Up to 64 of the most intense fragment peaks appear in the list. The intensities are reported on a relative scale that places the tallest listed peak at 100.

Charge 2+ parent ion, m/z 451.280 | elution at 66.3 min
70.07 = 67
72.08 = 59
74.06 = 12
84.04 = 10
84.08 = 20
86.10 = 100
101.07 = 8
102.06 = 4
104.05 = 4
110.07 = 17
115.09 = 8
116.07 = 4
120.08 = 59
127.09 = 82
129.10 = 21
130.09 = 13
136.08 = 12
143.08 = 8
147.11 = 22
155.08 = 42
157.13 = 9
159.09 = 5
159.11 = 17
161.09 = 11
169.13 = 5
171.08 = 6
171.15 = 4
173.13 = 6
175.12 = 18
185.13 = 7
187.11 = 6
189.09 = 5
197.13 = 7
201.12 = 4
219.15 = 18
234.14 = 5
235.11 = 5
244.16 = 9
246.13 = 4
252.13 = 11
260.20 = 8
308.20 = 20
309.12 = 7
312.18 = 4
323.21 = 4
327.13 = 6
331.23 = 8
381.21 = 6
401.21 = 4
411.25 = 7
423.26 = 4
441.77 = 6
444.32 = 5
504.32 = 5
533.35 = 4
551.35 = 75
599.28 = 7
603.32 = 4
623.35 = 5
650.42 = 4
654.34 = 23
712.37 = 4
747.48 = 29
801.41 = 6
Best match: GPPVPPLPK - high
PTMs: none
Elemental formula: C44H72N10O10
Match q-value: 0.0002
Observed mass: 900.545 Da
Order not fixed by the main ion series: G1-P2, P5-L7
Identified fragments: 70.07 = P immonium; 72.08 = V immonium; 84.08 = K-17 immonium; 86.10 = L/I immonium; 127.09 = a2; 129.10 = y1-18; 130.09 = y1-17; 147.11 = y1; 155.08 = b2; 169.13 = internal PV-28; 197.13 = internal PV; 244.16 = y2; 252.13 = b3; 308.20 = internal PPL; 504.32 = internal PVPPL; 551.35 = y5; 650.42 = y6; 747.48 = y7

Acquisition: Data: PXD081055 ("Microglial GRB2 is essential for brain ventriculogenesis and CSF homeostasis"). Sample origin: Mus musculus. Recorded for this sample: material: whole brain; genotype: microglia-specific Grb2 knockout (Cx3cr1-Cre Grb2 fl/fl); health: hydrocephalus. The peptides come from proteins digested with trypsin. MS instrument: Q Exactive Plus | fragmentation: HCD.